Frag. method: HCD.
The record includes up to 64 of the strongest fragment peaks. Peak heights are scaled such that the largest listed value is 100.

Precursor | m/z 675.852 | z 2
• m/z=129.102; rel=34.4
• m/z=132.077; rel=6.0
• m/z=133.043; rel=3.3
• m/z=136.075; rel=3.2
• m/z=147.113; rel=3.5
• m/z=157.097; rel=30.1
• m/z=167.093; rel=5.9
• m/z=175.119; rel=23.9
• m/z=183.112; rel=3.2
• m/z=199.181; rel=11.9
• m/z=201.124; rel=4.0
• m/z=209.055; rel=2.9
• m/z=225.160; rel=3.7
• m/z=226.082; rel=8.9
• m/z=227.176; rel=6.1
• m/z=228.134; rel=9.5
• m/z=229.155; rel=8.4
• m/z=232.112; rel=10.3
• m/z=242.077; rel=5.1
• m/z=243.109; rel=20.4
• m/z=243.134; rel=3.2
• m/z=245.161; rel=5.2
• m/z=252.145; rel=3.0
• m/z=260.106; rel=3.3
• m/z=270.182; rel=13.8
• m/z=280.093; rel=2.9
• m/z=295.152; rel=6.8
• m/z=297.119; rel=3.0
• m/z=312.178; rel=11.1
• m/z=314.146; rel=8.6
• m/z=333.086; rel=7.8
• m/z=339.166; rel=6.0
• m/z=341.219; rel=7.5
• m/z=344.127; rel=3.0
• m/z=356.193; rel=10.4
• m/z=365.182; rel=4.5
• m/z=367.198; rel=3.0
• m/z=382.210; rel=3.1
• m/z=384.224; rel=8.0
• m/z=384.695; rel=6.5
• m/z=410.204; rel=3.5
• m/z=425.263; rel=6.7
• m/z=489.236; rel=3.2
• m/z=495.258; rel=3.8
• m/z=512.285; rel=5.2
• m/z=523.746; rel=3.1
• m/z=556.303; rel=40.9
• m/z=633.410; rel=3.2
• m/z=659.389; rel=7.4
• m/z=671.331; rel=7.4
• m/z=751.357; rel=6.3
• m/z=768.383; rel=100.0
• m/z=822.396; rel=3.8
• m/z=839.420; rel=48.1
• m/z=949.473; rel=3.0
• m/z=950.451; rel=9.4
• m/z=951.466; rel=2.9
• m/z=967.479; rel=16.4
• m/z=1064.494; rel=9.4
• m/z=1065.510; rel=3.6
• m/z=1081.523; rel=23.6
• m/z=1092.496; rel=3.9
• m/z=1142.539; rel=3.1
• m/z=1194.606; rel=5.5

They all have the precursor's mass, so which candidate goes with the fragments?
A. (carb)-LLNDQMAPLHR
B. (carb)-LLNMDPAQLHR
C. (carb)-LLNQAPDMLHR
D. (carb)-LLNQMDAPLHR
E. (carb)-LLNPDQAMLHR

C = (carb)-LLNQAPDMLHR. Number of matched b and y ions: 9 for A, 9 for B, 15 for C, 11 for D and 10 for E.

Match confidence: 0.99
Annotated peaks:
ion	m/z
a1	129.102
b1	157.097
y1	175.119
int LN	228.134
int NQ	243.109
b2	270.182
y2-NH3	295.152
y2	312.178
int NQA	314.146
int PDM	344.127
int LNQ	356.193
b3-NH3	367.198
b3	384.224
y6^2	384.695
y3	425.263
b4-NH3	495.258
b4	512.285
y4	556.303
y5	671.331
y6-NH3	751.357
y6	768.383
y7-NH3	822.396
y7	839.420
y8-H2O	949.473
y8-NH3	950.451
y8	967.479
y9-NH3	1064.494
y9	1081.523
y10	1194.606